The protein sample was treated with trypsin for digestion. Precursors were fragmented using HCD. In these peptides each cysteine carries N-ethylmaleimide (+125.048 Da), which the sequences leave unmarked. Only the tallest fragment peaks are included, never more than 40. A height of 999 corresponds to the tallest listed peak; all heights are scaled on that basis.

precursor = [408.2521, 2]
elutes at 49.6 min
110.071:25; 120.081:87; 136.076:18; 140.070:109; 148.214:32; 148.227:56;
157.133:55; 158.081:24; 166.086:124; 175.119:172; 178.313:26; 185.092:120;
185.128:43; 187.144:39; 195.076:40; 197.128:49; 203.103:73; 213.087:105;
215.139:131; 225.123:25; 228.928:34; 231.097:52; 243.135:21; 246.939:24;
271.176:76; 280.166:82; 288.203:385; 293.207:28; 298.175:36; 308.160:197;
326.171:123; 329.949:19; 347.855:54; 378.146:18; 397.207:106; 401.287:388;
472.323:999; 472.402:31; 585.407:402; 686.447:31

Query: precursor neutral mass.
A neutral mass of 814.490 Da follows from (m/z − 1.00728) × 2.

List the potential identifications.
ETIAILR (0.99)

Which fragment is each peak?
157.133: internal IA-28, 175.119: y1, 185.128: internal IA, 187.144: internal TI-28, 197.128: internal TI-18, 203.103: a2, 213.087: b2-18, 215.139: internal TI, 231.097: b2, 271.176: y2-17, 288.203: y2, 293.207: y5^2, 326.171: b3-18, 397.207: b4-18, 401.287: y3, 472.323: y4, 585.407: y5

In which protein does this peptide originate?
BY PROTMAP: gi|472583394|gb|EMS21037.1| DASH complex, subunit Spc34 [Rhodosporidium toruloides NP11] gi|647401729|emb|CDR48084.1| RHTO0S16e00936g1_1 [Rhodosporidium toruloides] (FGENESH: predicted gene_2.289, A0A0K3C6G2, Rhodotorula toruloides), residues 444 to 450; number of other genes with the same peptide: 2.

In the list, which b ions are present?
b2.

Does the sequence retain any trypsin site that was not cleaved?
It has none.